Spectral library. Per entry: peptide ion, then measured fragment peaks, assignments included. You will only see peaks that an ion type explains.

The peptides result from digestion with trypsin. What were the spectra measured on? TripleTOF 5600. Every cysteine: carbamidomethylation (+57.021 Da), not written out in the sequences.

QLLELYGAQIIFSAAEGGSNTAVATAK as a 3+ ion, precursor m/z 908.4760
[319.196,23] y3
[390.235,50] y4
[489.307,25] y5
[597.356,13] b5
[661.395,14] y7
[775.443,15] y8
[862.468,22] y9
[888.484,14] b8
[902.461,14] precursor-H2O+++
[902.807,24] precursor-NH3+++
[919.495,27] y10
[976.505,100] y11
[1016.549,16] b9
[1105.543,34] y12
[1111.597,12] b10-H2O
[1129.622,26] b10
[1176.579,27] y13
[1242.727,19] b11
[1247.624,19] y14
[1334.639,16] y15
[1389.767,43] b12
[1458.793,13] b13-H2O
[1529.839,24] b14-H2O
[1547.831,17] b14
[1747.880,17] b16
Confidence in the match: secure

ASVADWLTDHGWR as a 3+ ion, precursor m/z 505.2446
[110.070,13] Imm-H
[131.080,13] a2
[159.077,12] b2
[159.090,39] Imm-W
[175.120,8] y1
[195.088,8] int HG
[240.132,15] b3-H2O
[258.145,8] b3
[274.117,18] int DW-CO
[302.111,14] int DW
[361.199,8] y2
[373.151,11] int ADW
[418.223,22] y3
[538.249,12] y4-NH3
[555.281,100] y4
[593.263,8] y9++
[628.783,33] y10++
[670.304,19] y5
[771.355,56] y6
[884.439,38] y7
[1053.479,9] y8-NH3
[1070.506,19] y8
[1185.549,12] y9
[1355.637,31] y11
[1442.669,15] y12
Confidence in the match: secure

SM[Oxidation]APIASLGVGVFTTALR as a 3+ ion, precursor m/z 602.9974
[175.118,49] y1
[211.146,22] int PI
[242.111,19] b3-CH4SO
[271.175,19] y2-NH3
[359.246,19] y3
[516.269,29] b5
[561.331,88] y5
[587.280,19] b6
[674.335,19] b7
[708.422,100] y6
[807.480,51] y7
[844.414,32] b9
[864.503,87] y8
[1000.519,29] b11
[1020.576,29] y10
Confidence in the match: secure

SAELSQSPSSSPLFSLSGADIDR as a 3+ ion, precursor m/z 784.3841
[288.118,9] b3
[401.200,10] b4
[403.231,13] y3
[518.264,10] y4
[589.299,14] y5
[616.295,13] b6
[645.836,7] y12++
[646.320,60] y6
[647.331,9] y6 isotope
[703.318,12] b7
[733.349,100] y7
[846.435,17] y8
[933.477,24] y9
[1061.461,9] b11
[1080.538,11] y10
[1271.632,9] b13
[1377.692,8] y13
[1418.706,9] b14
[1505.727,8] b15
[1618.803,12] b16
[1648.853,10] y16
[1705.819,15] b17
[1735.828,9] y17
Confidence in the match: secure

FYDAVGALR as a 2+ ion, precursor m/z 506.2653
[120.080,46] Imm-F
[136.076,30] Imm-Y
[158.091,3] y1-NH3
[175.118,7] y1
[187.072,2] int DA
[228.135,6] int AVG
[271.176,6] y2-NH3
[283.144,50] a2
[286.138,4] int DAV
[311.139,14] b2
[342.216,2] y3-NH3
[350.130,5] int YDA
[359.238,3] y3
[399.231,5] y4-NH3
[416.261,29] y4
[426.169,14] b3
[469.205,3] a4
[497.197,6] b4
[498.309,3] y5-NH3
[515.334,19] y5
[586.365,30] y6
[596.281,4] b5
[683.386,3] y7-H2O
[701.395,100] y7
[702.409,8] y7 isotope
[864.455,21] y8
[1011.528,21] precursor
Confidence in the match: secure

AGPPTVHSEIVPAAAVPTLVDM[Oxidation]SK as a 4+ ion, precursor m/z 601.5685
[141.102,12] int PA-CO
[169.100,19] int PA
[240.133,48] int PAA
[311.172,41] int PAAA
[317.184,14] y3-CH4SO
[381.177,15] y3
[410.238,11] int PAAAV
[495.252,12] b10++
[496.211,21] y4
[531.282,22] y5-CH4SO
[595.273,24] y5
[644.368,12] y6-CH4SO
[708.368,21] y6
[745.408,19] y7-CH4SO
[809.402,25] y7
[842.460,25] y8-CH4SO
[876.420,24] b9
[888.445,26] y8-H2O
[906.459,100] y8
[989.494,43] b10
[1088.586,89] b11
[1089.564,27] y21++
[1256.680,17] b13
[1327.707,29] b14
[1398.736,77] b15
Confidence in the match: secure